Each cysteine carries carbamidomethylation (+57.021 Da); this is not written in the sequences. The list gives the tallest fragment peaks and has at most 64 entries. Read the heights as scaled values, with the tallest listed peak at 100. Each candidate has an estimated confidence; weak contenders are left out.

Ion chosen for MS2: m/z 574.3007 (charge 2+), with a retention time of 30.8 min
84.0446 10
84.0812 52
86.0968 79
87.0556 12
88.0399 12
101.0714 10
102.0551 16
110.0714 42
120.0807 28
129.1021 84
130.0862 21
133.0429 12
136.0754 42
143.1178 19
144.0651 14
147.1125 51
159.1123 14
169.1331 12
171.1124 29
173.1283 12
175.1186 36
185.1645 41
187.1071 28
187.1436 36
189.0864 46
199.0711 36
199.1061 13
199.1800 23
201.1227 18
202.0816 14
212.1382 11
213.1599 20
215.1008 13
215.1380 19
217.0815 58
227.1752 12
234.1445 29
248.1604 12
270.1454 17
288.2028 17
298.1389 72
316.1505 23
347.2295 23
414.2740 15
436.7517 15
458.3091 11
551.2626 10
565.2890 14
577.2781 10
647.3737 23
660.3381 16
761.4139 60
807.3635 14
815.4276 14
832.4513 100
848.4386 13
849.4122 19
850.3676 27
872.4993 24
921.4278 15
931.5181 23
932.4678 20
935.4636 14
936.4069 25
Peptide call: DTVANSNVLSK
Conf.: high, 99%
Elemental formula: C47H82N14O19 | Theoretical neutral mass: 1146.5881 Da | Intensity explained: 58% | Bonds covered: 7 of 10 | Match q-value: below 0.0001 | Order not shown by the fragments: D1-T2, S6-V8
Fragment ions: 84.0812: Imm-K-NH3, 86.0968: Imm-L/I, 87.0556: Imm-N, 88.0399: a1, 129.1021: y1-H2O, 130.0862: y1-NH3, 143.1178: VA-CO internal, 147.1125: y1, 171.1124: VA internal, 173.1283: TV-CO internal, 185.1645: VL-CO internal, 189.0864: a2, 199.0711: b2-H2O, 201.1227: TV internal, 202.0816: NS internal, 213.1599: VL internal, 217.0815: b2, 234.1445: y2, 298.1389: b3-H2O, 316.1505: b3, 347.2295: y3, 647.3737: y6, 761.4139: y7, 815.4276: y8-NH3, 832.4513: y8, 931.5181: y9

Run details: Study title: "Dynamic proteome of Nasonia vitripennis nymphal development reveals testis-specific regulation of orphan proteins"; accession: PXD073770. This sample is of Nasonia vitripennis origin. enzyme=trypsin. Instrument of acquisition: Q Exactive HF.